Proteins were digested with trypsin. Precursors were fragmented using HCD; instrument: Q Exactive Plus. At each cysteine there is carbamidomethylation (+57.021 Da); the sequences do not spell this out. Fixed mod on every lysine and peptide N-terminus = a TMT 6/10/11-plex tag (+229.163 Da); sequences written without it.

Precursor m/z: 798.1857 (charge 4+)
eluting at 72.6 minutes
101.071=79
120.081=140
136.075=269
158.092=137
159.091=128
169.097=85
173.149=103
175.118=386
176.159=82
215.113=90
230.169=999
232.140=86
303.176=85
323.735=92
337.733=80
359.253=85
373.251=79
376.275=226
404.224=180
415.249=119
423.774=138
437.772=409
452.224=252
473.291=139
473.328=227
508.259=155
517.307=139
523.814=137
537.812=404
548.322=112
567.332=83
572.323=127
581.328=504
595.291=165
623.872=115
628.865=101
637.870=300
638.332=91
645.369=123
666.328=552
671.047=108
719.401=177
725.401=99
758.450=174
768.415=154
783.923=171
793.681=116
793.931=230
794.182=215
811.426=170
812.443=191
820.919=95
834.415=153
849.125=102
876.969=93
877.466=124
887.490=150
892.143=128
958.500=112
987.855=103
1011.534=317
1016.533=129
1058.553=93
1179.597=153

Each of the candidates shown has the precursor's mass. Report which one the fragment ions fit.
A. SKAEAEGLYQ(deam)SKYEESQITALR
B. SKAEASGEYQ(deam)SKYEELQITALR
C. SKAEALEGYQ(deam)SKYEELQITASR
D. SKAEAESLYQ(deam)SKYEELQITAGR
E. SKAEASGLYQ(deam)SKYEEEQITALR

Answer: D, SKAEAESLYQ(deam)SKYEELQITAGR.

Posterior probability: 0.98
Labelled peaks: 101.071 = immonium Q, 136.075 = immonium Y, 158.092 = y1-NH3+, 175.118 = y1+, 215.113 = y2-NH3+, 230.169 = cleaved tag, 232.140 = y2+, 303.176 = y3+, 337.733 = b2++, 373.251 = b3++, 404.224 = y4+, 437.772 = b4++, 473.291 = b5++, 517.307 = y5+, 537.812 = b6++, 572.323 = b7-H2O++, 581.328 = b7++, 628.865 = b8-H2O++, 637.870 = b8++, 645.369 = y6+, 671.047 = b12+++, 719.401 = b9++, 725.401 = b13+++, 758.450 = y7+, 768.415 = b14+++, 783.923 = b10++, 793.681 = prec-H2O++++, 793.931 = prec-NH3++++, 794.182 = prec-NH3++++ M+1, 811.426 = b15+++, 812.443 = y12++, 849.125 = b16+++, 876.969 = y13++, 877.466 = y13++ M+1, 887.490 = y8+, 958.500 = y14++, 1016.533 = y9+, 1058.553 = y16++, 1179.597 = y10+